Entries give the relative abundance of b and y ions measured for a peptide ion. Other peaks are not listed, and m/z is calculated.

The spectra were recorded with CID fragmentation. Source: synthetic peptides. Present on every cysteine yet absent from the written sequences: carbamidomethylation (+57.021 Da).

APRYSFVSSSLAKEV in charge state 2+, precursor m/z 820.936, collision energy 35
247.129 : 1% y2
325.198 : 1% b3
367.208 : 1% y7^2
375.224 : 6% y3
411.219 : 1% b7^2
446.261 : 5% y4
454.735 : 1% b8^2
460.258 : 1% y9^2
488.262 : 1% b4
498.251 : 1% b9^2
533.793 : 1% y10^2
559.345 : 1% y5
575.294 : 7% b5
577.309 : 1% y11^2
598.309 : 2% b11^2
633.828 : 5% b12^2
646.377 : 2% y6
697.875 : 14% b13^2
722.362 : 10% b6
733.409 : 2% y7
736.891 : 3% y13^2
762.396 : 100% b14^2
785.417 : 4% y14^2
908.462 : 3% b8
919.509 : 1% y9
995.495 : 3% b9
1066.578 : 1% y10
1082.526 : 4% b10
1153.610 : 1% y11
1195.611 : 18% b11
1266.648 : 32% b12
1316.673 : 3% y12
1394.743 : 2% b13
1472.774 : 1% y13

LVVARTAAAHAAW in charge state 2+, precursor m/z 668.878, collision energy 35
205.097 : 1% y1
213.160 : 1% b2
276.134 : 1% y2
312.228 : 1% b3
313.656 : 1% y6^2
320.711 : 1% b6^2
347.171 : 1% y3
349.174 : 1% y7^2
356.229 : 1% b7^2
383.265 : 1% b4
391.748 : 1% b8^2
399.698 : 1% y8^2
427.266 : 1% b9^2
484.230 : 7% y4
495.796 : 54% b10^2
513.267 : 1% y10^2
531.314 : 96% b11^2
539.366 : 2% b5
555.267 : 4% y5
566.833 : 100% b12^2
612.336 : 1% y12^2
626.305 : 3% y6
640.414 : 1% b6
697.342 : 1% y7
711.451 : 5% b7
782.488 : 10% b8
798.389 : 1% y8
853.525 : 36% b9
954.490 : 1% y9
990.584 : 10% b10
1025.528 : 2% y10
1061.621 : 2% b11
1124.596 : 2% y11
1132.659 : 1% b12
1223.664 : 1% y12

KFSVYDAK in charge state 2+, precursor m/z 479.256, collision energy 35
147.113 : 3% y1
218.150 : 61% y2
231.639 : 3% b4^2
276.171 : 4% b2
298.158 : 1% y5^2
313.171 : 1% b5^2
333.177 : 1% y3
341.674 : 1% y6^2
363.203 : 1% b3
406.203 : 1% b7^2
415.208 : 1% y7^2
462.271 : 4% b4
496.240 : 3% y4
595.309 : 2% y5
625.334 : 1% b5
682.341 : 26% y6
740.361 : 100% b6
811.398 : 6% b7
829.409 : 60% y7

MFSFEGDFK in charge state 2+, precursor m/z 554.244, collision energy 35
279.116 : 27% b2
294.181 : 11% y2
366.148 : 5% b3
371.674 : 1% y6^2
409.208 : 1% y3
415.190 : 1% y7^2
466.230 : 7% y4
488.724 : 3% y8^2
513.217 : 1% b4
595.272 : 7% y5
642.259 : 2% b5
699.281 : 1% b6
742.341 : 12% y6
814.308 : 8% b7
829.373 : 100% y7
961.376 : 2% b8
976.441 : 18% y8

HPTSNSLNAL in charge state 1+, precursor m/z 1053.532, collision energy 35
317.182 : 1% y3
336.167 : 1% b3
423.199 : 1% b4
430.266 : 1% y4
517.298 : 4% y5
537.242 : 6% b5
624.274 : 3% b6
631.341 : 4% y6
718.373 : 14% y7
737.358 : 14% b7
819.421 : 59% y8
851.401 : 13% b8
916.473 : 100% y9
922.438 : 50% b9

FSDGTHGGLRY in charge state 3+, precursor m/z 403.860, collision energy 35
182.081 : 1% y1
226.137 : 1% y3^2
235.108 : 12% b2
254.648 : 1% y4^2
283.158 : 1% y5^2
323.135 : 3% b6^2
338.182 : 1% y2
350.135 : 1% b3
351.646 : 3% b7^2
351.688 : 3% y6^2
380.156 : 1% b8^2
407.156 : 1% b4
430.722 : 16% y8^2
451.266 : 1% y3
488.236 : 100% y9^2
508.204 : 1% b5
508.288 : 1% y4
514.749 : 1% b10^2
531.752 : 89% y10^2
565.309 : 4% y5
645.263 : 1% b6
702.284 : 1% b7
702.368 : 1% y6
803.416 : 1% y7
860.437 : 1% y8
872.390 : 1% b9

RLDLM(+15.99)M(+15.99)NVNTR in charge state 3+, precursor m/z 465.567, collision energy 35
175.119 : 2% y1
193.113 : 1% b3^2
195.608 : 1% y3^2
245.143 : 1% y4^2
249.655 : 1% b4^2
270.192 : 2% b2
276.167 : 17% y2
302.164 : 2% y5^2
323.173 : 27% b5^2
375.682 : 23% y6^2
385.219 : 7% b3
390.210 : 73% y3
396.691 : 31% b6^2
449.199 : 9% y7^2
453.712 : 81% b7^2
489.278 : 41% y4
498.303 : 20% b4
503.246 : 100% b8^2
505.742 : 9% y8^2
560.268 : 29% b9^2
563.255 : 1% y9^2
603.321 : 19% y5
610.792 : 5% b10^2
645.339 : 25% b5
750.356 : 16% y6
792.374 : 2% b6
897.392 : 1% y7
906.417 : 4% b7
1005.486 : 1% b8

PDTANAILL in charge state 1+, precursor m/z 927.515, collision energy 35
314.135 : 13% b3
358.270 : 4% y3
385.172 : 7% b4
429.307 : 1% y4
499.215 : 18% b5
543.350 : 1% y5
570.252 : 46% b6
614.387 : 1% y6
683.336 : 100% b7
715.435 : 1% y7
796.420 : 92% b8
830.462 : 1% y8